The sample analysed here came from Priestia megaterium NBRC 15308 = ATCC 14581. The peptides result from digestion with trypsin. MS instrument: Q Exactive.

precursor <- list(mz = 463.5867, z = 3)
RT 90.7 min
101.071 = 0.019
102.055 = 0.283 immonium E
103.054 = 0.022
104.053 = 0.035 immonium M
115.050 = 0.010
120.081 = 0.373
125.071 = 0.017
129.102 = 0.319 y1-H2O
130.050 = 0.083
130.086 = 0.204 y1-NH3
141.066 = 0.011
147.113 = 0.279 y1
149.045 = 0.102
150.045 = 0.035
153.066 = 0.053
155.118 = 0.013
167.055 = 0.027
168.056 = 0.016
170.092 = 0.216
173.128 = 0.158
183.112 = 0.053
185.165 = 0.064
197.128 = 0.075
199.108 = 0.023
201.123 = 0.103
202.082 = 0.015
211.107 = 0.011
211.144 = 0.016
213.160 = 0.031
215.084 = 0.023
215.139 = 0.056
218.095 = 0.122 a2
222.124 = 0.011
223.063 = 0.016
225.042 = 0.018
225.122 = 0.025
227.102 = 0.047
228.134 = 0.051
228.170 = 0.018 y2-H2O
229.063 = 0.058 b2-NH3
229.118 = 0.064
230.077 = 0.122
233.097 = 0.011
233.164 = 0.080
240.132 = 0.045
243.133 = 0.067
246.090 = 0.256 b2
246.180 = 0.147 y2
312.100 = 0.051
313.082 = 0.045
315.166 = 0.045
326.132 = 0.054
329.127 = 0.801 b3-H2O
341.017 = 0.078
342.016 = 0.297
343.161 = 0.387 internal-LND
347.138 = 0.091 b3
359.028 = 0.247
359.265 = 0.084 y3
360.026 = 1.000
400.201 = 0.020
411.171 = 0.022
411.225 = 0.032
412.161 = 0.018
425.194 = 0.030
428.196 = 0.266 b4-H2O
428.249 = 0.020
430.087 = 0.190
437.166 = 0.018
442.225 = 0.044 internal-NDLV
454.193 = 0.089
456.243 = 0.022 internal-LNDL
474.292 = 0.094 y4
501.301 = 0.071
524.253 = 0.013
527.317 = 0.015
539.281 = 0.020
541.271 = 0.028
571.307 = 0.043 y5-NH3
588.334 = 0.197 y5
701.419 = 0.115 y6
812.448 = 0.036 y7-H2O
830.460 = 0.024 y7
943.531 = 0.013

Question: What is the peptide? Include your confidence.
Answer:
* NMTVLELNDLVK | very strong, 99%

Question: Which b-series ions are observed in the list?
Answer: b2 and b3.